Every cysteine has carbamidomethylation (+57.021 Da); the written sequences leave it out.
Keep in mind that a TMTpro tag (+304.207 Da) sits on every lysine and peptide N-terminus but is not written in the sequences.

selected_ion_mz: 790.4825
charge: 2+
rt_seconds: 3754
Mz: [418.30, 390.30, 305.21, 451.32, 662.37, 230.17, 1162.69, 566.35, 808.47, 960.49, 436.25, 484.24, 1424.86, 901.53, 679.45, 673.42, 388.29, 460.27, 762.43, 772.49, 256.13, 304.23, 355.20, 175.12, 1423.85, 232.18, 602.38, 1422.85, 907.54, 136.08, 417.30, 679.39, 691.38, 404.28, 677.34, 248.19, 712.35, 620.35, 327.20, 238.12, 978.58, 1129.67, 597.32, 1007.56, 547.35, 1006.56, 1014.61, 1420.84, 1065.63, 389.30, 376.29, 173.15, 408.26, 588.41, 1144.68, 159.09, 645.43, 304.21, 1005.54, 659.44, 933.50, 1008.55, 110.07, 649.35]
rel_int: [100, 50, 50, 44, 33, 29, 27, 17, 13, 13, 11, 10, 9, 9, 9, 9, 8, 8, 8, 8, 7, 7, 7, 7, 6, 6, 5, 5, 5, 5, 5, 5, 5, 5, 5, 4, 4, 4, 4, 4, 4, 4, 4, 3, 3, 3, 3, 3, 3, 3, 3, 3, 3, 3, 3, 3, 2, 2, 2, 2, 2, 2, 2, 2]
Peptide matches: {"LPSAVEIDK": "firm, 99%"}
Mods: only the fixed ones
Elemental formula: C59[13C]14H124N12[15N]4O21
Calculated mass: 1578.9478 Da
Precursor mass error: +1.7 ppm
Bonds covered: 7 of 8
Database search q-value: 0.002
Protein: Signal recognition particle 19 kDa protein (SRP19, Q943Z6)
Protein positions: 54-62
Precursor neutral mass: 1578.950 Da
Residues whose order the peaks leave open: P2-S3
Fragment ions:
- 451.32: y(1)
- 566.35: y(2)
- 808.47: y(4)
- 907.54: y(5)
- 978.58: y(6)
- 418.30: b(1)
- 602.38: b(3)
- 673.42: b(4)
- 772.49: b(5)
- 901.53: b(6)
- 1014.61: b(7)
- 390.30: a(1)
- 645.43: a(4)
- 238.12: int PSA-H2O
- 256.13: int PSA
- 355.20: int PSAV
- 484.24: int PSAVE
- 597.32: int PSAVEI
- 305.21: cleaved tag

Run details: Species: Arabidopsis thaliana. The sample: material: seedlings; medium: MS solid medium. Enzymatic digestion was performed using trypsin. Spectra from Q Exactive HF, fragmentation method HCD.